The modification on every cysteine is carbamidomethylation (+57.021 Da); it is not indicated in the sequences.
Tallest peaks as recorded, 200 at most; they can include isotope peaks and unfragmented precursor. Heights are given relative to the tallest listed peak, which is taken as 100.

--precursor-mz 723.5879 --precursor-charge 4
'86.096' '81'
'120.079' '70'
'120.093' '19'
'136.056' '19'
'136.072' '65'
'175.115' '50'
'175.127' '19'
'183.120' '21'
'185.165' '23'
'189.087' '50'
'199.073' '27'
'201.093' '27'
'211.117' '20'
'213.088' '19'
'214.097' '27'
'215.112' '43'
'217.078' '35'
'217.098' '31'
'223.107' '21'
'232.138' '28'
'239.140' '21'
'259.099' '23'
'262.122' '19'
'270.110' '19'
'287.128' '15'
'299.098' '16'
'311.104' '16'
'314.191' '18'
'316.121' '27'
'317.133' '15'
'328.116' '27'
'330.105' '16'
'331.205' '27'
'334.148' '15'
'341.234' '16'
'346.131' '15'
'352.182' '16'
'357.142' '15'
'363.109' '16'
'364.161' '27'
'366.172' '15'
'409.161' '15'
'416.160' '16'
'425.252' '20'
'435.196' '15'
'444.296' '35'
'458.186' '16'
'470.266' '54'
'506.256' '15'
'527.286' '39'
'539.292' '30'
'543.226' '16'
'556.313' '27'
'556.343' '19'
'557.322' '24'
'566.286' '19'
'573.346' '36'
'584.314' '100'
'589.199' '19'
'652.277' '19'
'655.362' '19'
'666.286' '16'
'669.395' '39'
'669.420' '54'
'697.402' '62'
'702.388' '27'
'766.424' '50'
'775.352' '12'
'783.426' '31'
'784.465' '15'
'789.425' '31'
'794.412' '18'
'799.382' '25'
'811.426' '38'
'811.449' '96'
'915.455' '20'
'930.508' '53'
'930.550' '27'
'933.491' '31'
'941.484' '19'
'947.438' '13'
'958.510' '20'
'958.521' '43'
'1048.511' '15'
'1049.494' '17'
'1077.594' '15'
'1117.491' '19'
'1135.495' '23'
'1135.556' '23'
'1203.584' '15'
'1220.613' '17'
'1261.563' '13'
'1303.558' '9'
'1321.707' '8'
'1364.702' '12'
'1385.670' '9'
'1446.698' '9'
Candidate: RALEGGINFFDTANSYSDGSSEEIVGR
Assignment confidence: near certain
PTMs: none | Molecular formula: C123H187N35O46 | Precursor error: -5.0 ppm | Intensity explained: 36% | Backbone bonds with an ion: 15 of 26 | Organism: Escherichia coli
Peak identities:
imm L/I: 86.096
imm F: 120.079
b2-NH3: 211.117
y2-NH3: 215.112
y2: 232.138
y3: 331.205
b3: 341.234
y4: 444.296
b4: 470.266
b5: 527.286
y5-NH3: 556.313
y5: 573.346
b6: 584.314
b7: 697.402
y6: 702.388
y7: 789.425
b8-NH3: 794.412
b8: 811.449
y9-H2O: 915.455
b9-NH3: 941.484
b9: 958.510
y10: 1048.511
y11-H2O: 1117.491
b11-NH3: 1203.584
b11: 1220.613

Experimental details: Origin (species): Escherichia coli. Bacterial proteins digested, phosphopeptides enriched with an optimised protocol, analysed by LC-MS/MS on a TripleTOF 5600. Experimental condition: extract: phosphopeptide enrichment. Peptides were generated by digestion with trypsin. Mass spectrometer: TripleTOF 5600.